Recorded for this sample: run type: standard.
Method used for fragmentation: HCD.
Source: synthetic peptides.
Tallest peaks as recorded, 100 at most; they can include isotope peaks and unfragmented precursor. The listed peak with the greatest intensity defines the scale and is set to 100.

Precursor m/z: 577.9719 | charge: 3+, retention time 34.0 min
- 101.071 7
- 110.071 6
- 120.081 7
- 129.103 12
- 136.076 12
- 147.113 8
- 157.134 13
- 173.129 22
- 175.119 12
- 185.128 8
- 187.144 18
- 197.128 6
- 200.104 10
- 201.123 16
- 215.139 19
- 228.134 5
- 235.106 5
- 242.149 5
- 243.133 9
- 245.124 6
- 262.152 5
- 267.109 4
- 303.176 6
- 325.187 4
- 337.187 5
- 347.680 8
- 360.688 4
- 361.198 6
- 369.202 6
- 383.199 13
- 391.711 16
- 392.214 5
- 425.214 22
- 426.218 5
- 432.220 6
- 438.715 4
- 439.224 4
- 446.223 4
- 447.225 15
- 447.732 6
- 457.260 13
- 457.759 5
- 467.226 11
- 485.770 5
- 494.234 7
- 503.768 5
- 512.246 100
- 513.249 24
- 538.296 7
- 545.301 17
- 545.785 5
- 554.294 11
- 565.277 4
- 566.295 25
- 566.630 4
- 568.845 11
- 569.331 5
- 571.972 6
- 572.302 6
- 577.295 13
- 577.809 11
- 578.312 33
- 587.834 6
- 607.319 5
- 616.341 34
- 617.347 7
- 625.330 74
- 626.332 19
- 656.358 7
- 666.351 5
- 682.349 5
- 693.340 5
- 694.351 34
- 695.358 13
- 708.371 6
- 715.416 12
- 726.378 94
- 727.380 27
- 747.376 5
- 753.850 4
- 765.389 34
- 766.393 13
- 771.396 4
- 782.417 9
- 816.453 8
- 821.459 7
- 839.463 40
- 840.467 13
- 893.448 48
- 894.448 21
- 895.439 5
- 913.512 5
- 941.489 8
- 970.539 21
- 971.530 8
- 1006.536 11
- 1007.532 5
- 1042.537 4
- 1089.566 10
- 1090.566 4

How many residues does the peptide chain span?
Peptide length = 15 residues.

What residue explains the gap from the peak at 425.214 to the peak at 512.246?
The residue mass of serine (S) is 87.032, which matches the gap of 87.032.

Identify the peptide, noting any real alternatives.
  SLEHVQAQLTLSYSR [99%]

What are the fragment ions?
512.246 (y4) | 726.378 (y6) | 625.330 (y5) | 893.448 (b8) | 839.463 (y7) | 694.351 (b6) | 765.389 (b7) | 727.380 (y6 isotope) | 566.295 (b5) | 513.249 (y4 isotope) | 425.214 (y3) | 173.129 (a2) | 894.448 (b8 isotope) | 626.332 (y5 isotope) | 215.139 (int. LT) | 187.144 (int. LT-CO) | 201.123 (b2) | 447.225 (b8++) | 766.393 (b7 isotope) | 840.467 (y7 isotope) | 695.358 (b6 isotope) | 383.199 (b7++) | 136.076 (imm(Y)) | 175.119 (y1) | 1006.536 (b9) | 467.226 (b4) | 554.294 (b10++) | 1089.566 (b10-H2O) | 200.104 (int. QA) | 243.133 (int. LE) | 347.680 (b6++) | 821.459 (y7-H2O) | 494.234 (y4-H2O) | 101.071 (imm(Q)) | 538.296 (a5) | 708.371 (y6-H2O) | 572.302 (precursor-H2O+++ isotope) | 197.128 (int. LT-H2O) | 110.071 (imm(H)) | 245.124 (y2-NH3) | 571.972 (precursor-H2O+++) | 607.319 (y5-H2O) | 228.134 (int. VQ) | 426.218 (y3 isotope) | 242.149 (int. QL) | 262.152 (y2) | 545.785 (b10-NH3++) | 503.768 (b9++) | 1007.532 (b9 isotope) | 747.376 (b7-H2O) | 1090.566 (b10-H2O isotope) | 267.109 (int. EH) | 438.715 (b8-NH3++)

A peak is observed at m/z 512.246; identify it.
The peak at m/z 512.246 is assigned to y4, which represents the last 4 residues (SYSR), charge 1+.